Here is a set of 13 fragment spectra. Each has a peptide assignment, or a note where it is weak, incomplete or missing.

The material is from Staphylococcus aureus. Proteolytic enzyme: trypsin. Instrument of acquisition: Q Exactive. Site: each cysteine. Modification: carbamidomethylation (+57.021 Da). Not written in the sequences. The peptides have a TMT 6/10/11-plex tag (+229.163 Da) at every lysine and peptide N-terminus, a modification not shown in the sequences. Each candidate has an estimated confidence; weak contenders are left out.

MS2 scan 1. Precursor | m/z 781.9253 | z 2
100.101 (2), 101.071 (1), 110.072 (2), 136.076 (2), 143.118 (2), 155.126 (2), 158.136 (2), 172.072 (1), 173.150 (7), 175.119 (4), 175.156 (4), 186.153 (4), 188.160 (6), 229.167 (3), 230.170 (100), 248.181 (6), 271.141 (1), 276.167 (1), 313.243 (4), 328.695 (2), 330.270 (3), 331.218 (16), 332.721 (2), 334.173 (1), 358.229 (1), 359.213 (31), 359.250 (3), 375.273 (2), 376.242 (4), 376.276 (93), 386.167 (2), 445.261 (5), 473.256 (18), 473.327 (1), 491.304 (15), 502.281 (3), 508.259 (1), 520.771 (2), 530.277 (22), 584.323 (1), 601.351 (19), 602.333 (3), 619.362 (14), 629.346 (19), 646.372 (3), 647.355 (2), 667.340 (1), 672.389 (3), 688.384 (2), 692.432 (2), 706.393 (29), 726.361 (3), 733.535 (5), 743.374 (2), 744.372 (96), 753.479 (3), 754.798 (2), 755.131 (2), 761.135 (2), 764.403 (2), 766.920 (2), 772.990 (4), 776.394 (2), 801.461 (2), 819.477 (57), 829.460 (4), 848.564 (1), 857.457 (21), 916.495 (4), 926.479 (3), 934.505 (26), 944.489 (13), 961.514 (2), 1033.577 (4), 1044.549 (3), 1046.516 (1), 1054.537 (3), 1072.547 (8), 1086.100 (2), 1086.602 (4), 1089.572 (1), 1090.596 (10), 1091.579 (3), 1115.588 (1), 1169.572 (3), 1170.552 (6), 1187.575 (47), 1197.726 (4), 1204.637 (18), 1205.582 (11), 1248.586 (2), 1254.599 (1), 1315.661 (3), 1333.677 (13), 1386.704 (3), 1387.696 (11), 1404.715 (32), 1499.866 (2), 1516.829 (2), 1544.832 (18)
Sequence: ENGVDLSQDK
Reliability: confident
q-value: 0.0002; Protein's organism: Staphylococcus aureus
Fragment assignments: 230.170 (cleaved tag), 744.372 (b5), 376.276 (y1), 819.477 (y5), 1187.575 (b9), 359.213 (b1), 706.393 (y4), 934.505 (y6), 530.277 (b3), 857.457 (b6), 629.346 (b4), 601.351 (y3-H2O), 1204.637 (y9), 473.256 (b2), 331.218 (a1), 491.304 (y2), 619.362 (y3), 944.489 (b7), 1090.596 (y8), 1072.547 (b8), 1170.552 (b9-NH3), 445.261 (a2), 1033.577 (y7), 916.495 (y6-H2O), 829.460 (a6), 1169.572 (b9-H2O), 1054.537 (b8-H2O), 602.333 (y3-NH3), 926.479 (b7-H2O), 502.281 (a3), 359.250 (y1-NH3), 726.361 (b5-H2O), 1044.549 (a8), 801.461 (y5-H2O), 386.167 (int. NGVD), 688.384 (y4-H2O), 172.072 (int. NG), 271.141 (int. NGV), 101.071 (Imm-Q)

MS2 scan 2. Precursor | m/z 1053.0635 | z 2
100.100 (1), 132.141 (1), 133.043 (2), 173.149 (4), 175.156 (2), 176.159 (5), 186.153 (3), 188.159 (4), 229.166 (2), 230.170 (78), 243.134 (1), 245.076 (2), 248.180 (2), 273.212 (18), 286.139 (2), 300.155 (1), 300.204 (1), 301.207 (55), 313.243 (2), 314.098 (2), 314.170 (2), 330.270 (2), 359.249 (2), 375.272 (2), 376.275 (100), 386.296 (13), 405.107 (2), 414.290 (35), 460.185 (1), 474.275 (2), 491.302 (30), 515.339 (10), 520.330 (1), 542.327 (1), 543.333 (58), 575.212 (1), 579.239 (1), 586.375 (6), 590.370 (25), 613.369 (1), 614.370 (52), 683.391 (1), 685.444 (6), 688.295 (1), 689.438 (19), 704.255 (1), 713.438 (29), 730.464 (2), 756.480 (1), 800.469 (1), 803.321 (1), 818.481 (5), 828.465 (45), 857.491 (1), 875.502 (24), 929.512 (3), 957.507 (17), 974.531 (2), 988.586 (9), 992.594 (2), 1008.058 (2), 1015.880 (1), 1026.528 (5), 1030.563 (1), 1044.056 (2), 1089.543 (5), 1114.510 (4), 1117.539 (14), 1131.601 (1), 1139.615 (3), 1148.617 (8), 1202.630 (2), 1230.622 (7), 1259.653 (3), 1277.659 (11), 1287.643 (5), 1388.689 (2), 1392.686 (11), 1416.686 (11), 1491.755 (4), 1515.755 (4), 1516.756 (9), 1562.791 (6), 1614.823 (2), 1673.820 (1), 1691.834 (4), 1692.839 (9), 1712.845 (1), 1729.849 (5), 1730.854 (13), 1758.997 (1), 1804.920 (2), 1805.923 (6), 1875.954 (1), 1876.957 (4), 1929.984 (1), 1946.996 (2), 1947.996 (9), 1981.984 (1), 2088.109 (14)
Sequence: AIEAVDECLGEVVDK
Reliability: confident
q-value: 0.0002; Protein's organism: Staphylococcus aureus
Fragment assignments: 376.275 (y1), 230.170 (cleaved tag), 543.333 (b3), 301.207 (b1), 614.370 (b4), 828.465 (b6), 414.290 (b2), 491.302 (y2), 713.438 (b5), 590.370 (y3), 875.502 (y6), 689.438 (y4), 273.212 (a1), 957.507 (b7), 1117.539 (b8), 386.296 (a2), 1277.659 (y9), 1392.686 (y10), 1416.686 (b11), 515.339 (a3), 988.586 (y7), 1148.617 (y8), 1230.622 (b9), 685.444 (a5), 586.375 (a4), 1562.791 (y12), 818.481 (y5), 1729.849 (b14), 1089.543 (a8), 1287.643 (b10), 1491.755 (y11), 1515.755 (b12), 1691.834 (y13), 1259.653 (y9-H2O), 929.512 (a7), 1614.823 (b13), 133.043 (Imm-C(cam)), 405.107 (int. DEC), 314.170 (int. IEA), 1388.689 (a11), 1202.630 (a9), 1804.920 (y14), 286.139 (int. AVD), 1044.056 (precursor-H2O(2+)), 245.076 (int. DE), 474.275 (y2-NH3), 359.249 (y1-NH3), 243.134 (int. IE), 460.185 (int. ECLG), 800.469 (y5-H2O), 1673.820 (y13-H2O), 857.491 (y6-H2O), 300.155 (int. EAV)

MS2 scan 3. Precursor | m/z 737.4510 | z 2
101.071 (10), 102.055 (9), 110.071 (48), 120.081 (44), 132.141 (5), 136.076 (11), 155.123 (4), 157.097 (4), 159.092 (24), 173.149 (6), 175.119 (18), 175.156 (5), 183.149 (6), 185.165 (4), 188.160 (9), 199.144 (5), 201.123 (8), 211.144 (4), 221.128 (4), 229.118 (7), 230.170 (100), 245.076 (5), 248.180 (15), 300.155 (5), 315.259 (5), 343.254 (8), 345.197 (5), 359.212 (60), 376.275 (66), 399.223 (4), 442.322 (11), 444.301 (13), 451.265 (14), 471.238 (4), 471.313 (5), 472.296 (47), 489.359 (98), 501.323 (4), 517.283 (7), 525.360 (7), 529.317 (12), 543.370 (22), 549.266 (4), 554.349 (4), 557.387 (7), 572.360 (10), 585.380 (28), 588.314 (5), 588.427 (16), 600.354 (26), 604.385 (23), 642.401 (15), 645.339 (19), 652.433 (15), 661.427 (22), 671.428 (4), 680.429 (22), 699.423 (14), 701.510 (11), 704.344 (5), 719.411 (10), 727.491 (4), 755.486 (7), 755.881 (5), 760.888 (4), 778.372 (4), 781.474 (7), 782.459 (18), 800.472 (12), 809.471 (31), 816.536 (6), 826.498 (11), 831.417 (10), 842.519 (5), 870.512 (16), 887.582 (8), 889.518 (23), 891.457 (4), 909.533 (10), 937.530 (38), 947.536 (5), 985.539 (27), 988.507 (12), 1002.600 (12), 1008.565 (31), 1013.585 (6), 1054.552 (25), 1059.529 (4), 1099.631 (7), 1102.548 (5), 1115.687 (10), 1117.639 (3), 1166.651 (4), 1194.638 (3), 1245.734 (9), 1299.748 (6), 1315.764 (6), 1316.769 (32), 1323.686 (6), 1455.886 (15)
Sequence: ELLGLDDLK
Reliability: confident
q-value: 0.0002
Fragment assignments: 230.170 (cleaved tag), 489.359 (y2), 376.275 (y1), 359.212 (b1), 472.296 (b2), 585.380 (b3), 985.539 (b7), 889.518 (y6), 604.385 (y3), 870.512 (b6), 642.401 (b4), 444.301 (a2), 1002.600 (y7), 719.411 (y4), 1115.687 (y8), 102.055 (Imm-E), 755.486 (b5), 557.387 (a3), 842.519 (a6), 727.491 (a5), 399.223 (int. LGLD)

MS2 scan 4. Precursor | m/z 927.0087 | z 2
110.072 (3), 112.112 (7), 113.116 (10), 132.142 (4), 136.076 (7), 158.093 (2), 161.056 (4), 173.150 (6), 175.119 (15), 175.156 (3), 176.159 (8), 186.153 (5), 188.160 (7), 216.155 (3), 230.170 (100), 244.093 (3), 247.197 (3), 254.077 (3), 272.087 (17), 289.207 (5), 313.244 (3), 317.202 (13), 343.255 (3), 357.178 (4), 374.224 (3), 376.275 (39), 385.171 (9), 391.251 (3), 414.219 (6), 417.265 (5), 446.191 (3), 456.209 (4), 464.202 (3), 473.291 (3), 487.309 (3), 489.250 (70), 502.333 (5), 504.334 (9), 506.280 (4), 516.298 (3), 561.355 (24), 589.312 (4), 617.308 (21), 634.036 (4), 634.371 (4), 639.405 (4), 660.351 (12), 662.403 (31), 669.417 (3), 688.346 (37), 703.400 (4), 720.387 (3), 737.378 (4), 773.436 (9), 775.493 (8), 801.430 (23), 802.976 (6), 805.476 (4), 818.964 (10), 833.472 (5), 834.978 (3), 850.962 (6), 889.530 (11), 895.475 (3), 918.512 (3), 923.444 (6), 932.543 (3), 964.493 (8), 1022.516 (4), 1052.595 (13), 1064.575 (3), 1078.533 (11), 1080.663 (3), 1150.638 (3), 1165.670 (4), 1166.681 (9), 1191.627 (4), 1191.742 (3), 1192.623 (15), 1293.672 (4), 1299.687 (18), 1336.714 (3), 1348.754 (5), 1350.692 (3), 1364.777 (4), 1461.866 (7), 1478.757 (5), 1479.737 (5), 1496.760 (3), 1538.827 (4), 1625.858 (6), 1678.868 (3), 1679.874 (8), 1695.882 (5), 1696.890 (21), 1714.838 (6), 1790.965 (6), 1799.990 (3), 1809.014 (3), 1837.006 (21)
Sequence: SGDQAIYNITGQK
Reliability: confident
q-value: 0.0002; Protein's organism: Staphylococcus aureus
Fragment assignments: 230.170 (cleaved tag), 489.250 (b3), 376.275 (y1), 688.346 (b5), 662.403 (y4), 561.355 (y3), 801.430 (b6), 617.308 (b4), 1052.595 (y7), 317.202 (b1), 660.351 (a5), 889.530 (y6), 1078.533 (b8), 773.436 (a6), 504.334 (y2), 964.493 (b7), 775.493 (y5), 136.076 (Imm-Y), 289.207 (a1), 589.312 (a4), 1364.777 (y10), 1191.627 (b9), 1165.670 (y8), 374.224 (b2), 487.309 (y2-NH3)

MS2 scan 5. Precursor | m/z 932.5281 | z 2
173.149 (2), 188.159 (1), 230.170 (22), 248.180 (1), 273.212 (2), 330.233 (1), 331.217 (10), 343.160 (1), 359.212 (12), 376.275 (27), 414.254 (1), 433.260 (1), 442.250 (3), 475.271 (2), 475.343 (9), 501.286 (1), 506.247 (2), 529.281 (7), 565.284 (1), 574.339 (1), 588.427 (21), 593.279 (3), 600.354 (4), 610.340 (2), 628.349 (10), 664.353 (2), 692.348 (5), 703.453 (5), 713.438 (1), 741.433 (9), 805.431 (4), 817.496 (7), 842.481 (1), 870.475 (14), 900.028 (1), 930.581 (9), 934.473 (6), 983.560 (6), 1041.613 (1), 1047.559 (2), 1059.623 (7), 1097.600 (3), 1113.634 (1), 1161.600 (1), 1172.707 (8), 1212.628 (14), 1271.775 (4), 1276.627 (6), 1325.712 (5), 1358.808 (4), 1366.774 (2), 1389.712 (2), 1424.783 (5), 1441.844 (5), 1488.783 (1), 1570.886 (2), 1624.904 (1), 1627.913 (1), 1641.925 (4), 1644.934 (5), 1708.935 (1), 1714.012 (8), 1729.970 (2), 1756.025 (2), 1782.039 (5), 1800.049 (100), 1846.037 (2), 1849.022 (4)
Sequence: EM(ox)SVLELNDLVK
Reliability: confident
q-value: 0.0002; Protein's organism: Staphylococcus aureus
Fragment assignments: 376.275 (y1), 230.170 (cleaved tag), 588.427 (y3), 1212.628 (b9-CH4SO), 870.475 (b6-CH4SO), 359.212 (b1), 331.217 (a1), 628.349 (b4-CH4SO), 475.343 (y2), 741.433 (b5-CH4SO), 930.581 (y6), 1172.707 (y8), 817.496 (y5), 1059.623 (y7), 529.281 (b3-CH4SO), 934.473 (b6), 983.560 (b7-CH4SO), 1276.627 (b9), 692.348 (b4), 1325.712 (b10-CH4SO), 1424.783 (b11-CH4SO), 703.453 (y4), 1441.844 (y11-CH4SO), 1271.775 (y9), 1358.808 (y10), 805.431 (b5), 593.279 (b3), 442.250 (b2-CH4SO), 1097.600 (b8-CH4SO), 664.353 (a4), 506.247 (b2), 1047.559 (b7), 1389.712 (b10), 343.160 (int. LND), 1488.783 (b11), 1041.613 (y7-H2O), 565.284 (a3), 1161.600 (b8)

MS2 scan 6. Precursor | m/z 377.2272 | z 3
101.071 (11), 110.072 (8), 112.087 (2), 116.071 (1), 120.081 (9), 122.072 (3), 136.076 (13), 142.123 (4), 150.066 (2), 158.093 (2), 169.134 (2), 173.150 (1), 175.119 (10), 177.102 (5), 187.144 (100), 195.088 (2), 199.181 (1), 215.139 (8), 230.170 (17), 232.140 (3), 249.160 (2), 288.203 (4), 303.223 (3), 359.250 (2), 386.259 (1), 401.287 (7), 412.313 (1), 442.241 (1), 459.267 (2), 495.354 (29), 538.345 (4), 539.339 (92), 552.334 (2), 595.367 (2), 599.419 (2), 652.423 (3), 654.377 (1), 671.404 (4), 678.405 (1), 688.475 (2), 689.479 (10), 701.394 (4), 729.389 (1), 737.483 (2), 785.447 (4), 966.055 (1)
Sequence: GFTGHIIR
Reliability: fairly confident
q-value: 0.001
Fragment assignments: 230.170 (cleaved tag), 175.119 (y1), 120.081 (Imm-F), 110.072 (Imm-H), 401.287 (y3), 288.203 (y2), 701.394 (a5), 538.345 (y4), 158.093 (y1-NH3), 595.367 (y5), 112.087 (Imm-R-NH3), 678.405 (y6-H2O), 729.389 (b5)

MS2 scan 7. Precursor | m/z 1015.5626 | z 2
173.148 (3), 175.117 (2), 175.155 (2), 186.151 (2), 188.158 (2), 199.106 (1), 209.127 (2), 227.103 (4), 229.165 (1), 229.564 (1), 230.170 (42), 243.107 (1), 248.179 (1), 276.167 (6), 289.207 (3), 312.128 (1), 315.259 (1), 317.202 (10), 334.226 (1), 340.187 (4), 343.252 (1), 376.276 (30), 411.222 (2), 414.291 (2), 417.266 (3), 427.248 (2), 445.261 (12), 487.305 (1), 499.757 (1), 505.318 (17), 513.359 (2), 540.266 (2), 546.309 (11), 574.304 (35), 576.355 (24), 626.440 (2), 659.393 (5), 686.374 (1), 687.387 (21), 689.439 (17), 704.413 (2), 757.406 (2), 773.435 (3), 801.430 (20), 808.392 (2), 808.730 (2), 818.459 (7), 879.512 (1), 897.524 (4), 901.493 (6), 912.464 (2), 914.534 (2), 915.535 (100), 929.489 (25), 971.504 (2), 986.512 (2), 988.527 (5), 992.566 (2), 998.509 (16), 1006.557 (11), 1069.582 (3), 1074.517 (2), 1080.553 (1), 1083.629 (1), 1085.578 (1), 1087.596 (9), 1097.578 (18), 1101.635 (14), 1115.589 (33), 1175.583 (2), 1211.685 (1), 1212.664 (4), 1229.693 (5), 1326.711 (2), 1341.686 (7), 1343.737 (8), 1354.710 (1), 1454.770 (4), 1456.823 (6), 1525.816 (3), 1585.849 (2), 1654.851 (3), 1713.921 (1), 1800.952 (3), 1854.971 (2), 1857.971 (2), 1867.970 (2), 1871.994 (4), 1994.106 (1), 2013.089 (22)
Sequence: SQELNQSVPEIAEK
Reliability: confident
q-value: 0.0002; Protein's organism: Staphylococcus aureus
Fragment assignments: 915.535 (y6), 230.170 (cleaved tag), 574.304 (b3), 1115.589 (b8), 376.276 (y1), 929.489 (b6), 576.355 (y3), 687.387 (b4), 801.430 (b5), 1097.578 (b8-H2O), 505.318 (y2), 689.439 (y4), 998.509 (b7-H2O), 1101.635 (y8), 445.261 (b2), 546.309 (a3), 1006.557 (precursor-H2O(2+)), 317.202 (b1), 1087.596 (a8), 1343.737 (y10), 1341.686 (b10), 901.493 (a6), 1456.823 (y11), 659.393 (a4), 1229.693 (y9), 227.103 (int. PE), 1454.770 (b11), 897.524 (y6-H2O), 340.187 (int. PEI), 1654.851 (b13), 417.266 (a2), 773.435 (a5), 289.207 (a1), 1525.816 (b12), 411.222 (int. PEIA), 427.248 (b2-H2O), 912.464 (b6-NH3), 1326.711 (y10-NH3), 540.266 (int. PEIAE), 199.106 (int. PE-CO), 1211.685 (y9-H2O), 487.305 (y2-H2O), 1083.629 (y8-H2O), 243.107 (int. NQ), 1713.921 (y13)

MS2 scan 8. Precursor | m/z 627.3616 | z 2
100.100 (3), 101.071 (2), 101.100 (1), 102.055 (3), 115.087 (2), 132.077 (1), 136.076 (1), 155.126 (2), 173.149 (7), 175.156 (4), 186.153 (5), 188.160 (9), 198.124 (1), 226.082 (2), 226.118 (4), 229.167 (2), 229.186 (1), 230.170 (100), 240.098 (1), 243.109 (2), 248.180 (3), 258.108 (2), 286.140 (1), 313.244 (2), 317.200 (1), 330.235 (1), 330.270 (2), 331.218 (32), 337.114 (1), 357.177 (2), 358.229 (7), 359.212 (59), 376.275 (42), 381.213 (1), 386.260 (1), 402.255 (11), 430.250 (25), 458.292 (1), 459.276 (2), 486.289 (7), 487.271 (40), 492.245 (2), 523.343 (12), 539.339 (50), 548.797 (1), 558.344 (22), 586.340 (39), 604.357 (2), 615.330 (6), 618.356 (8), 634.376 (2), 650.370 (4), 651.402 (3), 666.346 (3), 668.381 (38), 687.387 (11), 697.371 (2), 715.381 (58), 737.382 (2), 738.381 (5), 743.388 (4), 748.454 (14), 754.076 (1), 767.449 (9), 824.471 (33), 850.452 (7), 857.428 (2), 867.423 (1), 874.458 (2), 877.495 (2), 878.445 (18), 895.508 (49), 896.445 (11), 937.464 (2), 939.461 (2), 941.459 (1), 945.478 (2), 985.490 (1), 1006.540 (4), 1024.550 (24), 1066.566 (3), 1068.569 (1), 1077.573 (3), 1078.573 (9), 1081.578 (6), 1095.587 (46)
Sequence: EAGVEYK
Reliability: confident
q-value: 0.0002; Protein's organism: Staphylococcus aureus
Fragment assignments: 230.170 (cleaved tag), 359.212 (b1), 715.381 (b5), 539.339 (y2), 895.508 (y6), 376.275 (y1), 487.271 (b3), 586.340 (b4), 668.381 (y3), 824.471 (y5), 331.218 (a1), 430.250 (b2), 558.344 (a4), 878.445 (b6), 402.255 (a2), 687.387 (a5), 767.449 (y4), 618.356 (precursor-H2O(2+)), 850.452 (a6), 650.370 (y3-H2O), 102.055 (Imm-E), 459.276 (a3), 877.495 (y6-H2O), 357.177 (int. AGVE), 697.371 (b5-H2O), 286.140 (int. GVE), 136.076 (Imm-Y)

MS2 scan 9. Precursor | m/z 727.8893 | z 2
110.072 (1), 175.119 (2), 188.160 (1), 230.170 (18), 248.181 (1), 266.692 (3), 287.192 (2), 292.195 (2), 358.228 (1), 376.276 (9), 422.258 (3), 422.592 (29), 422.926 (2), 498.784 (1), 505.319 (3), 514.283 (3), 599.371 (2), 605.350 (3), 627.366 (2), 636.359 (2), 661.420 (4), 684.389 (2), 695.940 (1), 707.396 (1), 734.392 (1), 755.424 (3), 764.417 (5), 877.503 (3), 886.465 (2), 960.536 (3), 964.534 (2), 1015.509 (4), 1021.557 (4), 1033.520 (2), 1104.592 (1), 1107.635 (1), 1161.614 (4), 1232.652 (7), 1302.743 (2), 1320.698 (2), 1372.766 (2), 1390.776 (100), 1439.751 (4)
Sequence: GM(ox)GSLGAMEK
Reliability: fairly confident
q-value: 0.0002; Protein's organism: Staphylococcus aureus
Fragment assignments: 230.170 (cleaved tag), 376.276 (y1), 764.417 (y5), 1015.509 (b9-CH4SO), 1021.557 (y8), 505.319 (y2), 755.424 (b7-CH4SO), 877.503 (y6), 514.283 (b4-CH4SO), 287.192 (b1), 636.359 (y3), 886.465 (b8-CH4SO), 627.366 (b5-CH4SO), 684.389 (b6-CH4SO), 964.534 (y7), 1104.592 (y9-CH4SO), 707.396 (y4)

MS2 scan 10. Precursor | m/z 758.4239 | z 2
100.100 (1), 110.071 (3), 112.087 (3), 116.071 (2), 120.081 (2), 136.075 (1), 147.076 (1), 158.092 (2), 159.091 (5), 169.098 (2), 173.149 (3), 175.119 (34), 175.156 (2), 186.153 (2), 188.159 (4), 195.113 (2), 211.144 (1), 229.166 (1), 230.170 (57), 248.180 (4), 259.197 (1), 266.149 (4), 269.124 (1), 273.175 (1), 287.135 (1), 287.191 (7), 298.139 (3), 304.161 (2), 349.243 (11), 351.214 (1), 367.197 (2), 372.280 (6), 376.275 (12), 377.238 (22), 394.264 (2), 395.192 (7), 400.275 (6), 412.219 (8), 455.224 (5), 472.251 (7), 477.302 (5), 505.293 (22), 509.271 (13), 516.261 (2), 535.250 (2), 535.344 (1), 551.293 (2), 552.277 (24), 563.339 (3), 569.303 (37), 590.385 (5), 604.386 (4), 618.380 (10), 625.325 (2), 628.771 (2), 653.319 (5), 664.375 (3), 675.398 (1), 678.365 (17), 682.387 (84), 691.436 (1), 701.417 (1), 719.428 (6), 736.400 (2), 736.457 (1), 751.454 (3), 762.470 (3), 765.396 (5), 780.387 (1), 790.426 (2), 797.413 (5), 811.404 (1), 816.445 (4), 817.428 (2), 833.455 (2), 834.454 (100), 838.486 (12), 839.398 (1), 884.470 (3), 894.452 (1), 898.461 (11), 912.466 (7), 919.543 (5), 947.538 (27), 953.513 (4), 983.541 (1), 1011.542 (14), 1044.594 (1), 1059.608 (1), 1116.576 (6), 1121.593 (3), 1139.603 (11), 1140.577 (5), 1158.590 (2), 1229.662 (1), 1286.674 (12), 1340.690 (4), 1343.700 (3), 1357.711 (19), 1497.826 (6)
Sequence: FQLTDIPPAER
Reliability: confident
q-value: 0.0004
Fragment assignments: 834.454 (b5), 682.387 (y6), 230.170 (cleaved tag), 569.303 (y5), 175.119 (y1), 947.538 (b6), 552.277 (y5-NH3), 505.293 (b2), 377.238 (b1), 1011.542 (y9), 349.243 (a1), 898.461 (y8), 1139.603 (y10), 618.380 (b3), 395.192 (int. PPAE), 472.251 (y4), 719.428 (b4), 797.413 (y7), 477.302 (a2), 590.385 (a3), 919.543 (a6), 455.224 (y4-NH3), 266.149 (int. PPA), 816.445 (b5-H2O), 112.087 (Imm-R-NH3), 1121.593 (y10-H2O), 298.139 (int. PAE), 664.375 (y6-H2O), 817.428 (b5-NH3), 304.161 (y2), 158.092 (y1-NH3), 120.081 (Imm-F), 195.113 (int. PP), 169.098 (int. PA), 551.293 (y5-H2O), 780.387 (y7-NH3), 1044.594 (b7), 701.417 (b4-H2O), 211.144 (int. IP), 287.135 (y2-NH3), 691.436 (a4)

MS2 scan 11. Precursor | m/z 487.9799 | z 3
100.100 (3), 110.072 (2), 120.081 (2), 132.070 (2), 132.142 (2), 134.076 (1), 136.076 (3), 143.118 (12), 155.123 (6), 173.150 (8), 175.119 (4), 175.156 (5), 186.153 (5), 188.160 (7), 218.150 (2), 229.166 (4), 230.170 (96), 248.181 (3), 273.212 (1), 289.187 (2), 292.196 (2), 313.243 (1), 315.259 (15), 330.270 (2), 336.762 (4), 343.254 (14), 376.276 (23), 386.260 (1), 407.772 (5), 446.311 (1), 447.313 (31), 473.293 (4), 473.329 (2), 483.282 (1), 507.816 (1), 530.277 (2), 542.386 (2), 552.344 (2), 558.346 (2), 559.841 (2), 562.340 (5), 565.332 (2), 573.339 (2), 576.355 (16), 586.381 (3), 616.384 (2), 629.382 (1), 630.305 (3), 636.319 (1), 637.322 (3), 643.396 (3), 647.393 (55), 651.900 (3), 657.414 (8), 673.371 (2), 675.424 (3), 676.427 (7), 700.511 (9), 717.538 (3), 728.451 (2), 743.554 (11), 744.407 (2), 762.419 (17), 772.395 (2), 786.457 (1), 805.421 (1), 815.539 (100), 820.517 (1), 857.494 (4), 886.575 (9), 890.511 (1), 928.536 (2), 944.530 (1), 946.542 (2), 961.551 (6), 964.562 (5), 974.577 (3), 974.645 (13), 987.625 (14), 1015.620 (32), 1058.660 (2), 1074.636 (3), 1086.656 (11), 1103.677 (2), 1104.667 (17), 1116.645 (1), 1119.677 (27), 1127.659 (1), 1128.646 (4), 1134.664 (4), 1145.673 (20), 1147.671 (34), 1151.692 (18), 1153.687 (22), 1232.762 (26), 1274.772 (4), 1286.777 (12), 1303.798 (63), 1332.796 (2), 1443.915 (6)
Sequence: LKDAAEK
Reliability: tentative
Alternatives: LKDAEAK, tentative
Fragment assignments (top candidate): 815.539 (b3), 230.170 (cleaved tag), 647.393 (y4), 1119.677 (y6), 376.276 (y1), 762.419 (y5), 576.355 (y3), 315.259 (a1), 343.254 (b1), 1086.656 (b6), 886.575 (b4), 700.511 (b2), 558.346 (y3-H2O), 744.407 (y5-H2O), 1058.660 (a6), 629.382 (y4-H2O)

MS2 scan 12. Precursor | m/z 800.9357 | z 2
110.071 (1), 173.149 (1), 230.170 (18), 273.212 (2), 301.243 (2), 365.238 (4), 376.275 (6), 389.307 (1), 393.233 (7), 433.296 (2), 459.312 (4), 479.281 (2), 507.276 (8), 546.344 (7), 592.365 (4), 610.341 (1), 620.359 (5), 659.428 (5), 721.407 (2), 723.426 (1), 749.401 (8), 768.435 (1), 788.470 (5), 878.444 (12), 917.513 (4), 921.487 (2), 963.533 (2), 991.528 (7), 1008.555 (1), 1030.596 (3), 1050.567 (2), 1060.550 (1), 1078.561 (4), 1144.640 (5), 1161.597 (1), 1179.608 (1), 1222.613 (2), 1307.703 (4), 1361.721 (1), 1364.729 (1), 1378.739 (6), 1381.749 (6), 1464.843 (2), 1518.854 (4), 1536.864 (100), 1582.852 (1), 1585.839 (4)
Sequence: YNLEELSM(ox)K
Reliability: confident
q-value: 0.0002
Fragment assignments: 230.170 (cleaved tag), 878.444 (b5), 749.401 (b4), 507.276 (b2), 991.528 (b6), 546.344 (y3-CH4SO), 393.233 (b1), 376.275 (y1), 659.428 (y4-CH4SO), 1144.640 (y8-CH4SO), 620.359 (b3), 788.470 (y5-CH4SO), 459.312 (y2-CH4SO), 365.238 (a1), 917.513 (y6-CH4SO), 1078.561 (b7), 592.365 (a3), 1030.596 (y7-CH4SO), 1050.567 (a7), 721.407 (a4), 479.281 (a2), 963.533 (a6), 1161.597 (b8-CH4SO), 610.341 (y3), 723.426 (y4), 1060.550 (b7-H2O)

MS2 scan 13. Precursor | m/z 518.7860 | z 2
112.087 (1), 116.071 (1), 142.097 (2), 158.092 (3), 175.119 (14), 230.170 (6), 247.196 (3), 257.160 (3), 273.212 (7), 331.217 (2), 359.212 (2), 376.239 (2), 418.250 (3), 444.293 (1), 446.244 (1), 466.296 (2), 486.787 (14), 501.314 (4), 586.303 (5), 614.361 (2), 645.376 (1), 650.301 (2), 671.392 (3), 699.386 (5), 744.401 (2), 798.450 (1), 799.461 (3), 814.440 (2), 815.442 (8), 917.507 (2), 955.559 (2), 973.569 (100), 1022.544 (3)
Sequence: ESM(ox)GIVR
Reliability: fairly confident
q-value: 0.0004
Fragment assignments: 175.119 (y1), 486.787 (precursor-CH4SO(2+)), 230.170 (cleaved tag), 586.303 (b4-CH4SO), 699.386 (b5-CH4SO), 418.250 (a2), 257.160 (y2-NH3), 158.092 (y1-NH3), 359.212 (b1), 614.361 (y6-CH4SO), 650.301 (b4), 331.217 (a1), 112.087 (Imm-R-NH3), 446.244 (b2), 798.450 (b6-CH4SO), 444.293 (y4)